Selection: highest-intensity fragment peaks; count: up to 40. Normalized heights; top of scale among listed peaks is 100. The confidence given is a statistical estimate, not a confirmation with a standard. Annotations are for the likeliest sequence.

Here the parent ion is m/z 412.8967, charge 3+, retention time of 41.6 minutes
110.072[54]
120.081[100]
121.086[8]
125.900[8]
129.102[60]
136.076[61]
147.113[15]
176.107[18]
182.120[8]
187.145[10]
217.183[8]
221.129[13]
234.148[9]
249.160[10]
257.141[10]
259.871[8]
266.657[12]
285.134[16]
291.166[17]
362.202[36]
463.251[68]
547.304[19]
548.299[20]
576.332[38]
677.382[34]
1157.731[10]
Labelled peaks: y1 (147.113); y2 (234.148); y3 (291.166); y4 (362.202); y5 (463.251); y6 (576.332); y7 (677.382); b2 (285.134); y1-H2O (129.102); a2 (257.141); immonium H (110.072); immonium F (120.081); immonium F M+1 (121.086)
Sequence: HFKFTITAGSK (prob. 99%)
Theoretical neutral mass: 1235.6663 Da | Precursor error: +1.6 ppm | Share of listed intensity explained: 69% | Bonds covered: 8 of 10 | Source protein: Fatty acid-binding protein, liver (FABP1, P07148) | Precursor neutral mass: 1235.668 Da | Order taken from the database: H1-F2, K3-F4

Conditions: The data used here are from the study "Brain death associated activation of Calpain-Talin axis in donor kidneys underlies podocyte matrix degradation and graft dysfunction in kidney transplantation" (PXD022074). Material from Homo sapiens was analysed. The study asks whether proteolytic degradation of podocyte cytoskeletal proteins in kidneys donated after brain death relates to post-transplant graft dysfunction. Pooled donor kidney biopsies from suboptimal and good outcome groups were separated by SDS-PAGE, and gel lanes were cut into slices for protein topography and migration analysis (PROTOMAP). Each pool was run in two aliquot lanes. Experimental condition: run type: fraction series; material: kidney cortex biopsy, pooled; fraction: gel slice 23. The peptides come from proteins digested with trypsin. The experiment used Q Exactive HF as its mass spectrometer.